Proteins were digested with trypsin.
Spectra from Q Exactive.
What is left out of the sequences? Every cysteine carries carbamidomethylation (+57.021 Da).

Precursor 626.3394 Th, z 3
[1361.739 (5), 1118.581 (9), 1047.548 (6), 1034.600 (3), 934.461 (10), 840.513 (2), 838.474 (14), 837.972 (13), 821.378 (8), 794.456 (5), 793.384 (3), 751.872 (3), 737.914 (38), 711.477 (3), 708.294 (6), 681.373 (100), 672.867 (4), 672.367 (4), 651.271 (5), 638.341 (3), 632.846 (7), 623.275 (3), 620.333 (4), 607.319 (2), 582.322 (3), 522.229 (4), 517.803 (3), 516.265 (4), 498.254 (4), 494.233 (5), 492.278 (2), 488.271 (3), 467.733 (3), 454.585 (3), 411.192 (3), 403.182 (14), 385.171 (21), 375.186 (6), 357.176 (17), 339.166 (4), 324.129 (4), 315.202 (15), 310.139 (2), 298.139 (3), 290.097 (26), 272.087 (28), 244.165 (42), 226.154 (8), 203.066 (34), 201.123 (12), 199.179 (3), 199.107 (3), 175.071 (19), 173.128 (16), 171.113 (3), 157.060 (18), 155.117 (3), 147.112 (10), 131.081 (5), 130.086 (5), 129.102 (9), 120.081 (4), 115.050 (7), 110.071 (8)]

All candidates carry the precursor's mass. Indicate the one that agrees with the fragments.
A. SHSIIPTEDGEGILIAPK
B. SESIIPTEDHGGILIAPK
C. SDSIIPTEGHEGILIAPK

C, that is, SDSIIPTEGHEGILIAPK. b and y ions with a match: 5 for A, 4 for B and 18 for C.

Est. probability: 0.99
Peak identities:
ion	m/z
imm H	110.071
y1-H2O	129.102
y1-NH3	130.086
y1	147.112
internal GI	171.113
internal SI-CO	173.128
a2	175.071
internal PT	199.107
internal SI	201.123
b2	203.066
y2-H2O	226.154
y2	244.165
b3-H2O	272.087
b3	290.097
y3	315.202
internal EGH	324.129
a4	375.186
b4-H2O	385.171
b4	403.182
a5	488.271
b5-H2O	498.254
b5	516.265
y10²⁺	517.803
internal PTEGH	522.229
y11²⁺	582.322
parent-H2O³⁺	620.333
y12²⁺	632.846
internal PTEGHE	651.271
y13-H2O²⁺	672.367
y13-H2O²⁺ 13C	672.867
y13²⁺	681.373
y7	711.477
y14²⁺	737.914
y15²⁺	794.456
y16²⁺	837.972
y16²⁺ 13C	838.474
y8	840.513
y10	1034.600
y13	1361.739